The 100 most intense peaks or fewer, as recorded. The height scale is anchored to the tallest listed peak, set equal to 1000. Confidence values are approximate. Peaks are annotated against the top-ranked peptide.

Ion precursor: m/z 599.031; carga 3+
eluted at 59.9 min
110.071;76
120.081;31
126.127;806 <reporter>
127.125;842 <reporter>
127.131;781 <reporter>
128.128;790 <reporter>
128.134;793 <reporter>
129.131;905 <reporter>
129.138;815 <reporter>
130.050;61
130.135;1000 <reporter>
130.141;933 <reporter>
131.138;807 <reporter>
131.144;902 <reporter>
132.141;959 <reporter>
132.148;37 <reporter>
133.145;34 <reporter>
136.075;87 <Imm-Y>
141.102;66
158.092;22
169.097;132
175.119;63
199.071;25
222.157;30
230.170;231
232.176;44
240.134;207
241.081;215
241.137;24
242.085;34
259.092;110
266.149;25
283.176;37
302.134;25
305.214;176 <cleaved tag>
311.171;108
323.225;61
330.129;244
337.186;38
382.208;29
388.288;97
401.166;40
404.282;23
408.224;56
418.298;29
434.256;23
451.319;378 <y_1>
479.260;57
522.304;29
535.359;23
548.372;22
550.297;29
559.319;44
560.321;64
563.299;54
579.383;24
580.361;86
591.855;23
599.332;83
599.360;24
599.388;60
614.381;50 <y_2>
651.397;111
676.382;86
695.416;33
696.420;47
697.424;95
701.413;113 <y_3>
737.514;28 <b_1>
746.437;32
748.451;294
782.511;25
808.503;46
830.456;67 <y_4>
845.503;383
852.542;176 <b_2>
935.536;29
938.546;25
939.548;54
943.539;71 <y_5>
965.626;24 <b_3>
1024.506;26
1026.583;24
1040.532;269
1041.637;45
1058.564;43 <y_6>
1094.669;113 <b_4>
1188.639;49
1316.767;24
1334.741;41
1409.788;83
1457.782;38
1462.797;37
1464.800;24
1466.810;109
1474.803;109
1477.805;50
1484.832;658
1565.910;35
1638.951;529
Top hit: [TMTpro]-K[TMTpro]DIESYK[TMTpro] (0.99)
PTMs: a TMTpro tag on the N-terminus, a TMTpro tag on K1 and a TMTpro tag on K7
Calculated monoisotopic mass: 1794.0709 Da
Intensity explained: 65%
Cleavages seen: 6 of 6
Source protein: Golgi SNAP receptor complex member 1 (Gosr1, O88630)
Location: 144-150
Measured neutral mass: 1794.071 Da
Residues whose order the peaks leave open: none

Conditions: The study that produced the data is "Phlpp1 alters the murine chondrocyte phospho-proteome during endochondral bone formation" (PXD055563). Species: Mus musculus. Sample details: material: chondrocytes; extract: total protein (unenriched); fraction: 09. The peptides come from proteins digested with trypsin. Instrument: Orbitrap Fusion Lumos.